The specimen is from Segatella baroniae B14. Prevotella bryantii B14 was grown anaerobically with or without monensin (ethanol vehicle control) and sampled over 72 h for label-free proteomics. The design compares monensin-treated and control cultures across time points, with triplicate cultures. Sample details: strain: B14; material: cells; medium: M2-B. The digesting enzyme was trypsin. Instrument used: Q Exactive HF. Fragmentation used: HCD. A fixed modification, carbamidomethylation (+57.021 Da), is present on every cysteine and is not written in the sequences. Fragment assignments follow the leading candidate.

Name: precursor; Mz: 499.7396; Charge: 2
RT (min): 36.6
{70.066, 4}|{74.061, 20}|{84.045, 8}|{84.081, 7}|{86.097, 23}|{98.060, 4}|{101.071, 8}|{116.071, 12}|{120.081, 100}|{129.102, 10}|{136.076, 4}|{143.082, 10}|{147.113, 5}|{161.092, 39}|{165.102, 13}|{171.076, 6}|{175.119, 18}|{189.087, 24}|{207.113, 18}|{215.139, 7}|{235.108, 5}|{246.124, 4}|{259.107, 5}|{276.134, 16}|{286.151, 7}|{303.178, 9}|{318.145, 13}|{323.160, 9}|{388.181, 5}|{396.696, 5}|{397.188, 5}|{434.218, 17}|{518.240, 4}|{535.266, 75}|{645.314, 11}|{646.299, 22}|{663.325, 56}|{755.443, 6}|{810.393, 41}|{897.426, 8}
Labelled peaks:
| m/z | ion |
|---|---|
| 175.119 | y1 |
| 303.178 | y2 |
| 434.218 | y3 |
| 535.266 | y4 |
| 663.325 | y5 |
| 810.393 | y6 |
| 897.426 | y7 |
| 189.087 | b2 |
| 286.151 | y2-NH3 |
| 518.240 | y4-NH3 |
| 645.314 | y5-H2O |
| 646.299 | y5-NH3 |
| 323.160 | y5-H2O²⁺ |
| 396.696 | y6-H2O²⁺ |
| 397.188 | y6-NH3²⁺ |
| 171.076 | b2-H2O |
| 318.145 | b3-H2O |
| 74.061 | a1 |
| 161.092 | a2 |
| 207.113 | internal SF-CO |
| 235.108 | internal SF |
| 276.134 | internal FQ |
| 84.045 | imm. Q-NH3 |
| 101.071 | imm. Q |
| 120.081 | imm. F |
Suggested sequence: TSFQTMQR (confident)
Modified residues: none; Elemental formula: C41H67N13O14S; Mass error: -0.5 ppm; Cleavages seen: 7 of 7; Protein: Uncharacterized protein (PBR_1849, D8DUU6); Protein positions: 505-512; Order not shown by the fragments: none